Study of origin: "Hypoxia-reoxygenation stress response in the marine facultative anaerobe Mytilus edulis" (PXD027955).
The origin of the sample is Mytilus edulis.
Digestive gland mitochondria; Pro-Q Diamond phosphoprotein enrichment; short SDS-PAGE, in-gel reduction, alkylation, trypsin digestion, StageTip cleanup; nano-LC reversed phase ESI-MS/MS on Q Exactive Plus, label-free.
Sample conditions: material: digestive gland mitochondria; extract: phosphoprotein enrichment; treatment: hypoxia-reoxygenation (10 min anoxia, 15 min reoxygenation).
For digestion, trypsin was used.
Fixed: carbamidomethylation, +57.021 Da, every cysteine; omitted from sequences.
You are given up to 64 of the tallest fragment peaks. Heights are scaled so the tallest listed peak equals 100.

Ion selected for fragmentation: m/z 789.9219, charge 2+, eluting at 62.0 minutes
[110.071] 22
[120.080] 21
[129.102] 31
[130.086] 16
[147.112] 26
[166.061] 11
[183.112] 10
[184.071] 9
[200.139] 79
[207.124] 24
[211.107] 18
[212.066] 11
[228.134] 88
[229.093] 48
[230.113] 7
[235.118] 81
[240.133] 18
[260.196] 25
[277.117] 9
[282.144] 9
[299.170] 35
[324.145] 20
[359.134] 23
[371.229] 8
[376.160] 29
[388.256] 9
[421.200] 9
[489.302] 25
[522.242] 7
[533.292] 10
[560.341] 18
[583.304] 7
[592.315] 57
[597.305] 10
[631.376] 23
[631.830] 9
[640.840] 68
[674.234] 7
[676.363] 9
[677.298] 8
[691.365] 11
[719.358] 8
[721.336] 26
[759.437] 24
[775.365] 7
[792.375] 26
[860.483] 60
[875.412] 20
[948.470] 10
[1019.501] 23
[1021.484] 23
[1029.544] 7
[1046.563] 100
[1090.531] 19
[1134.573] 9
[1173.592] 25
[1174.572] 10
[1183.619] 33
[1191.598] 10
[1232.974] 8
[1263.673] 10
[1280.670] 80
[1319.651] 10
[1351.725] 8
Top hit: NLAPHWTQAATQLK - high
PTMs: none | Molecular formula: C71H111N21O20 | Theoretical neutral mass: 1577.8314 Da | Error: -1.4 ppm | Intensity explained: 79% | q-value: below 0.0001 | Protein match: protein disulfide-isomerase (MEDL_3783, A0A8S3PWP0) | Measured neutral mass: 1577.829 Da
Assignments: H immonium (110.071) | y1-H2O (129.102) | y1-NH3 (130.086) | y1 (147.112) | a2 (200.139) | int. PH-CO (207.124) | b2-NH3 (211.107) | b2 (228.134) | int. TQ (230.113) | int. PH (235.118) | y2 (260.196) | b3-NH3 (282.144) | b3 (299.170) | int. HW (324.145) | y3-NH3 (371.229) | y3 (388.256) | int. PHW (421.200) | y4 (489.302) | int. PHWT (522.242) | y5 (560.341) | y10-H2O++ (583.304) | y10++ (592.315) | y6 (631.376) | y11-H2O++ (631.830) | y11++ (640.840) | y12++ (676.363) | a6 (691.365) | b6 (719.358) | int. PHWTQA (721.336) | y7 (759.437) | y8 (860.483) | b8 (948.470) | b9 (1019.501) | y9-NH3 (1029.544) | y9 (1046.563) | b10 (1090.531) | b11-H2O (1173.592) | b11-NH3 (1174.572) | y10 (1183.619) | b11 (1191.598) | y11 (1280.670) | b12 (1319.651) | y12 (1351.725)